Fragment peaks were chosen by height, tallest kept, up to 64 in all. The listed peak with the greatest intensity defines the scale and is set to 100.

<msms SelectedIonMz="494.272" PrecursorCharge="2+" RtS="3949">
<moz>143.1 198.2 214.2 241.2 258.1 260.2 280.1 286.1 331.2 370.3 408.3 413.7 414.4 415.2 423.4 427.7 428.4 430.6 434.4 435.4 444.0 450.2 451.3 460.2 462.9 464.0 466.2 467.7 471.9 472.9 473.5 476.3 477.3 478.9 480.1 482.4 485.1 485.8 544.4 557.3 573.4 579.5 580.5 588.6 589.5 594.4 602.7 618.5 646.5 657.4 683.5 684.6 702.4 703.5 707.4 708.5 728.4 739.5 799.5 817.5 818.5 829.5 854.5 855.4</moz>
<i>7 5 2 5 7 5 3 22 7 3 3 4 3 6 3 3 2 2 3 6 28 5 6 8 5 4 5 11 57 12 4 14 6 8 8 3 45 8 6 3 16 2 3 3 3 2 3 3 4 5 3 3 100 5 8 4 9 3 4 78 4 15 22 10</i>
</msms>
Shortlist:
1) (cam)-IDEELALK, likely, 80%
Assigned peaks: 702.4 is y6; 817.5 is y7; 485.1 is parent-18^2; 286.1 is b2; 573.4 is y5; 728.4 is b6; 258.1 is a2; 331.2 is y3; 143.1 is a1; 544.4 is b4; 415.2 is b3; 260.2 is y2; 657.4 is b5; 703.5 is y6 M+1; 799.5 is y7-18; 818.5 is y7 M+1

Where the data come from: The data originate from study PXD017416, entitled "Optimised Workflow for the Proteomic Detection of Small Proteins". Organism: Bacillus subtilis subsp. subtilis str. 168. Recorded for this sample: strain: 168 trp+; material: cells; extract: Lys-C digest; method: LTQ Orbitrap Elite, CID. Method used for fragmentation: CID. The fragment scans are low resolution (about ±0.5 m/z).